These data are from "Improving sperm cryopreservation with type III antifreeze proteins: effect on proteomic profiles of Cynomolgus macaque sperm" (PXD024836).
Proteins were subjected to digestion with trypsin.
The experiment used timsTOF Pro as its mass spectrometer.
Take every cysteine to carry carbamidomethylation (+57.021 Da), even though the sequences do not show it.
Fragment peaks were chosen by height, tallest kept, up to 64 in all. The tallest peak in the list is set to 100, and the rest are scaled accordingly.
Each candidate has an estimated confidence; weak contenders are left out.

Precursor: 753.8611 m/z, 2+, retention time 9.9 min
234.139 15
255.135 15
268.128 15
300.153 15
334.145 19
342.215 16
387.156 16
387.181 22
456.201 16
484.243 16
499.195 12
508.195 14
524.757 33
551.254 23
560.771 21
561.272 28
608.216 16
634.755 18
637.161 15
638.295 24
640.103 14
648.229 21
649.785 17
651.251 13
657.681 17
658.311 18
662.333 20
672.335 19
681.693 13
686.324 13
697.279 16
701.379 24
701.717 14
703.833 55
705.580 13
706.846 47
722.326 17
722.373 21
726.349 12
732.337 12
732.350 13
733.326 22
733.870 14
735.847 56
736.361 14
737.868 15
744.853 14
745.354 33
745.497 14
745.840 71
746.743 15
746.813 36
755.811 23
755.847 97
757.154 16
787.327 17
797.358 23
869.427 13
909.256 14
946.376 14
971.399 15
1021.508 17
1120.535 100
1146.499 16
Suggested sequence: TPSTPLNSASTSESK [60%]
Observed mass: 1505.708 Da
Annotated peaks: 234.139 is y2 +SK; 551.254 is y5 +TSE; 638.295 is y6 +S; 1120.535 is y11; 560.771 is y11²⁺; 387.181 is b4; 484.243 is b5 +P; 869.427 is b9; 268.128 is b3-H2O; 744.853 is parent-H2O²⁺; 745.354 is parent-NH3²⁺; 561.272 is y11²⁺ M+1